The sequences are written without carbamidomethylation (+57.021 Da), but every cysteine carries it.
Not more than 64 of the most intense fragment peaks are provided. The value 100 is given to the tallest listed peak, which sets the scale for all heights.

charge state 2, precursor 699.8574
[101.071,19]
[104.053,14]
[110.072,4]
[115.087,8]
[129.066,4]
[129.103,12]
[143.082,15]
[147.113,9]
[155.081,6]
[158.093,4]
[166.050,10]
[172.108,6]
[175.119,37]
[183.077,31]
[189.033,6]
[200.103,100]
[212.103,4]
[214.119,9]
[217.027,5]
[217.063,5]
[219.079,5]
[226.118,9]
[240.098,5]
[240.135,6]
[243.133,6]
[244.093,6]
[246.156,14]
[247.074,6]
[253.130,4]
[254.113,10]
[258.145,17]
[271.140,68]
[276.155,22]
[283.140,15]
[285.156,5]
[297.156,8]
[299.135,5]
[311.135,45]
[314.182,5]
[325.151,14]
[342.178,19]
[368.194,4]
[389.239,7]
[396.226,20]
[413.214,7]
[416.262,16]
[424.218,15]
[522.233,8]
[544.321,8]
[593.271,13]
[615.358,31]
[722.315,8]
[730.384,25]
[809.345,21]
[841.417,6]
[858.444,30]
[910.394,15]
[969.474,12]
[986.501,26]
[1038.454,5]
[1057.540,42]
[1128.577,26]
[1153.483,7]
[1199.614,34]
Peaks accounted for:
- y1 +R, 175.119
- y2 +A, 246.156
- y4 +GL, 416.262
- y5 +Q, 544.321
- y6 +A, 615.358
- y7 +D, 730.384
- y8 +Q, 858.444
- y9 +Q, 986.501
- y10 +A, 1057.540
- y11 +A, 1128.577
- y12 +A, 1199.614
- b2 +AQ, 200.103
- b3 +A, 271.140
- b4 +A, 342.178
- b5 +A, 413.214
- y1-NH3, 158.093
- y8-NH3, 841.417
- y9-NH3, 969.474
- b2-NH3, 183.077
- b3-H2O, 253.130
- b3-NH3, 254.113
- b4-NH3, 325.151
- a2, 172.108
- a4, 314.182
- int(AA-CO), 115.087
- int(AA), 143.082
- int(AAA), 214.119
- int(QD), 244.093
- imm(Q), 101.071
Peptide: AQAAAQQDAQGLAR
Confidence: very high
Modifications: none | Calculated mass: 1397.7011 Da | Precursor mass error: -0.6 ppm | Bond coverage: 11 of 13 | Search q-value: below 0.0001 | Protein: Chromosome partition protein Smc (smc, A0ABR4RM07) | Measured neutral mass: 1397.700 Da | Order taken from the database: A1-Q2, G11-L12
Another precursor seems to contribute: MDDQTSEASMER, 2+, precursor 700.28. Ions: b2 247.074, y4 522.233, y5 593.271, y6 722.315, y7 809.345, y8 910.394, y9 1038.454, y10 1153.483

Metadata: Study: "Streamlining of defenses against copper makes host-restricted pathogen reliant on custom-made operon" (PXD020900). Organism: Bordetella bronchiseptica. Experimental condition: material: cells; medium: Stainer-Scholte medium. Proteins were digested with trypsin. Instrument of acquisition: Q Exactive.